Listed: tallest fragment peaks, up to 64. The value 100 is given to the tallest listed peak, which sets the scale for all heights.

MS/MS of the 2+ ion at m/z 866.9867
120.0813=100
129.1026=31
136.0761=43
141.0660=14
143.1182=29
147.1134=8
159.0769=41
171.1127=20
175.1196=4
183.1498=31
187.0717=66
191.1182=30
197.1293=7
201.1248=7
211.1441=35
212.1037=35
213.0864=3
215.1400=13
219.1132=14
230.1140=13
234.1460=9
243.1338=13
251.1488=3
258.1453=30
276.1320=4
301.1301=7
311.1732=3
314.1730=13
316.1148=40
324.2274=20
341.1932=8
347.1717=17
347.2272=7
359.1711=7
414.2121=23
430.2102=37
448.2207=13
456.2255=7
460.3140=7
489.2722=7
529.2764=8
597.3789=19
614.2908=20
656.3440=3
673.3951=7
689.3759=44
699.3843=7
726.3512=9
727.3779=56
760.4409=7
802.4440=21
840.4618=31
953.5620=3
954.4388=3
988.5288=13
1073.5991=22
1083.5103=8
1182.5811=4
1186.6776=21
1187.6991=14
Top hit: AFQTVLAEIYHIISK (99%)
Mods: none; Chemical formula: C82H129N19O22; Theoretical neutral mass: 1731.9560 Da; Explained intensity: 38%; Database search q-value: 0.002; Order taken from the database: A1-F2, A7-I9
Explained peaks:
immonium F	120.0813
y1-H2O	129.1026
immonium Y	136.0761
y1	147.1134
a2	191.1182
b2	219.1132
y2	234.1460
internal-LAE	314.1730
b3	347.1717
y3	347.2272
internal-IYH	414.2121
b4-H2O	430.2102
b4	448.2207
y4	460.3140
b5-H2O	529.2764
y5	597.3789
y6	760.4409
y9	1073.5991
y10	1186.6776

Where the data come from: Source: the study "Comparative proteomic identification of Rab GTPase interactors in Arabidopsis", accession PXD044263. In terms of species, the sample is from Arabidopsis thaliana. Recorded for this sample: strain: Col-0; material: roots; treatment: naphthyl acetic acid; dose: 5 µM; time: 3 days after treatment (17 days growth); medium: 0.3x Murashige and Skoog, 1% sucrose, liquid; extract: anti-GFP co-immunoprecipitation of crosslinked microsomes. Proteolysis: trypsin. Analysis was carried out on Q Exactive.